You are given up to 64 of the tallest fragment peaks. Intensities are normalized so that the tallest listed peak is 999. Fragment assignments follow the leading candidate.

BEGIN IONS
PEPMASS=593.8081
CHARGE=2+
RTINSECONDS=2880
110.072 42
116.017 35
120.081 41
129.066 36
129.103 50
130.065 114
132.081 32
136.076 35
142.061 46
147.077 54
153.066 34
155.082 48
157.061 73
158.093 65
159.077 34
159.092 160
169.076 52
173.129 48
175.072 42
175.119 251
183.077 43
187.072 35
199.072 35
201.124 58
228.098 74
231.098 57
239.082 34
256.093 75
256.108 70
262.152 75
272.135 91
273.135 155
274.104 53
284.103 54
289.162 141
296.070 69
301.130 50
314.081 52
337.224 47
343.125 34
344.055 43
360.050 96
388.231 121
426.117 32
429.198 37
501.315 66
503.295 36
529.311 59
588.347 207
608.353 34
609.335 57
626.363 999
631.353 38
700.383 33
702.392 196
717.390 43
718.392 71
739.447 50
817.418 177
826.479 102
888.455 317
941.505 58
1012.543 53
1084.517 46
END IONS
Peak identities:
- 175.119: y(1)
- 262.152: y(2)
- 529.311: y(5)
- 626.363: y(6)
- 739.447: y(7)
- 826.479: y(8)
- 941.505: y(9)
- 1012.543: y(10)
- 175.072: b(2)
- 158.093: y(1)-NH3
- 608.353: y(6)-H2O
- 609.335: y(6)-NH3
- 157.061: b(2)-H2O
- 228.098: b(3)-H2O
- 343.125: b(4)-H2O
- 147.077: a(2)
- 256.093: int SAD-H2O
- 274.104: int SAD
Top hit: SSADSLPGPISR (secure, 99%)
Molecular formula: C49H83N15O19
Monoisotopic mass: 1185.5990 Da
Mass error: +2.3 ppm
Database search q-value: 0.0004
Protein match: Nuclear receptor coactivator 5 (Ncoa5, Q91W39)
Protein positions: 377-388
Organism: Mus musculus
Measured neutral mass: 1185.602 Da
Further peaks fit a co-eluting peptide: NWADAQSQLR (2+, m/z 594.79): b(2) 301.130, y(4) 503.295, y(5) 631.353, y(6) 702.392, y(7) 817.418, y(8) 888.455

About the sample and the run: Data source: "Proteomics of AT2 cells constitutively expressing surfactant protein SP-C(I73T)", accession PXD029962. The origin of the sample is Mus musculus. The sample: strain: C57BL/6J; material: isolated lung alveolar type 2 cells; genotype: wild type (WT/CreERT). Enzymatic digestion was performed using trypsin. The instrument in this experiment was Q Exactive HF; ions were fragmented by HCD.